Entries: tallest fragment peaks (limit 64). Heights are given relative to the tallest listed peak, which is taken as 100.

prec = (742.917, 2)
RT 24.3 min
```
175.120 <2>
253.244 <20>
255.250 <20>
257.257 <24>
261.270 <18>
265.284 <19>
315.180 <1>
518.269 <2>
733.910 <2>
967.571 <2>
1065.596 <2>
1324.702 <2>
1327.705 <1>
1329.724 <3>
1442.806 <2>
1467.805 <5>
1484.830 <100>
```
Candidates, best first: {"(+304.21)-DK(+304.21)DNTQR": "high, 90%"}
Calculated mass: 1483.8240 Da
Bonds covered: 3 of 6
Interpreted peaks:
175.12 → y1
518.27 → y4
1065.60 → y6
967.57 → b3
733.91 → p-H2O²⁺
1484.83 → p

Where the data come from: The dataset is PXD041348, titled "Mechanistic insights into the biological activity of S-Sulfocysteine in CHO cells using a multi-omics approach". Species of origin: Cricetulus griseus. Sample details: run type: fraction series; strain: CHO-K1 GS; material: cells; extract: tryptic peptides, high pH reversed-phase fraction; fraction: fraction 2. The enzyme used for digestion was trypsin. Measured on timsTOF Pro.